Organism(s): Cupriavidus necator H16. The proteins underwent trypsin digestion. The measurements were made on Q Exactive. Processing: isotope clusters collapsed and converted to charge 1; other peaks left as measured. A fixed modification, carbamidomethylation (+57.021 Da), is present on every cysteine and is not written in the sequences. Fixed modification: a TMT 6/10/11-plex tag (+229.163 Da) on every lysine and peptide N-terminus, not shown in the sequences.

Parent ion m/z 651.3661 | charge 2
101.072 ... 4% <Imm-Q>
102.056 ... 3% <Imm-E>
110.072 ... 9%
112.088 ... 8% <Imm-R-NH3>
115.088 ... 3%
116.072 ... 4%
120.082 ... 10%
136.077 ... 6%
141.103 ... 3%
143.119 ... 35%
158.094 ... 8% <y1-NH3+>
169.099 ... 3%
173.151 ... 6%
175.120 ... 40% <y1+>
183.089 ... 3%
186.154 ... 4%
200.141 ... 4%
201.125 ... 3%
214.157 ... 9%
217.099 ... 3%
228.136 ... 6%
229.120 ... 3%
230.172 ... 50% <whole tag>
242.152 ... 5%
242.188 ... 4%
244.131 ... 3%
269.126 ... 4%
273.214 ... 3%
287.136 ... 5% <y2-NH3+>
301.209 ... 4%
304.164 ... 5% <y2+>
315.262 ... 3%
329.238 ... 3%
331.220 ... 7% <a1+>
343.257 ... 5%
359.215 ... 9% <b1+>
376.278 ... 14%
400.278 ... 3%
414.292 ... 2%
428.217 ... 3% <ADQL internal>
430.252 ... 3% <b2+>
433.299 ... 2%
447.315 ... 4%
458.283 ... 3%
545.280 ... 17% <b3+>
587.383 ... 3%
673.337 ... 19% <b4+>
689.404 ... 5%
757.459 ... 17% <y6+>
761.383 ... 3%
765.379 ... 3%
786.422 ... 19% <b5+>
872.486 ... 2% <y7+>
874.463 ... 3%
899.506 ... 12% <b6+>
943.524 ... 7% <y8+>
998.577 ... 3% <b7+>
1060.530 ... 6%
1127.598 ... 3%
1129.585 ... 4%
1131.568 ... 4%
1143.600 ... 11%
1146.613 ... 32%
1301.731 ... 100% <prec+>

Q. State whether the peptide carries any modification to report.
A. No, none.

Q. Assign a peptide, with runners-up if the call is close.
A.
#1 EADQLLVER, 99%

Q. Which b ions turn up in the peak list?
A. b1, b2, b3, b4, b5, b6 and b7.

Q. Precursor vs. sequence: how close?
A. The expected m/z is 651.3668, making the error -1.0 ppm.